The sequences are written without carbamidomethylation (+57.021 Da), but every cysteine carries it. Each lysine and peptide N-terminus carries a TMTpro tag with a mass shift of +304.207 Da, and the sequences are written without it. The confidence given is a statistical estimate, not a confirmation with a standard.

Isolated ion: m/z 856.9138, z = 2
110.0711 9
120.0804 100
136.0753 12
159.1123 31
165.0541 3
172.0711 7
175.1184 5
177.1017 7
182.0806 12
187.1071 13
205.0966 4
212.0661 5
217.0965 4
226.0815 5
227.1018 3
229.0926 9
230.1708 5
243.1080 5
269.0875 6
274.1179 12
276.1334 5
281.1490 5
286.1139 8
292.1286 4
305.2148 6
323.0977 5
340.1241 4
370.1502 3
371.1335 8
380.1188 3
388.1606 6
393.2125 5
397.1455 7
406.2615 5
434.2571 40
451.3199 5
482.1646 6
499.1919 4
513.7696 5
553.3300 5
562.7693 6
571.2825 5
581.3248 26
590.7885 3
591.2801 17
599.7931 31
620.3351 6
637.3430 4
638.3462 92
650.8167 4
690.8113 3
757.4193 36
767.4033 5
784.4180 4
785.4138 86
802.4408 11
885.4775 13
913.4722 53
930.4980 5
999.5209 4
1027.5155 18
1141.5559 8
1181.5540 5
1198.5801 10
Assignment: EFGFQNNGFSVY
Confidence in the match: 99%
PTMs: only the fixed ones
Share of listed intensity explained: 77%
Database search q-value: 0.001
Protein match: Nuclear protein localization protein 4 homolog (NPLOC4, Q8TAT6)
Neutral mass: 1711.813 Da
What each peak is: 120.0804 (imm F) | 638.3462 (b3) | 785.4138 (b4) | 913.4722 (b5) | 434.2571 (b1) | 757.4193 (a4) | 159.1123 (SV-CO internal) | 581.3248 (b2) | 1027.5155 (b6) | 885.4775 (a5) | 187.1071 (SV internal) | 274.1179 (GFS-H2O internal) | 136.0753 (imm Y) | 182.0806 (y1) | 1198.5801 (b8) | 229.0926 (NN internal) | 286.1139 (NNG internal) | 1141.5559 (b7) | 177.1017 (FG-CO internal) | 172.0711 (NG internal) | 620.3351 (b3-H2O) | 305.2148 (intact tag) | 406.2615 (a1) | 276.1334 (FQ internal) | 553.3300 (a2) | 767.4033 (b4-H2O) | 281.1490 (y2) | 243.1080 (QN internal) | 1181.5540 (b8-NH3) | 205.0966 (FG internal) | 292.1286 (GFS internal) | 999.5209 (a6)

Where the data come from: The sample was prepared from Homo sapiens. Experimental condition: material: cells. Digestion of the proteins employed trypsin. The method of fragmentation was HCD.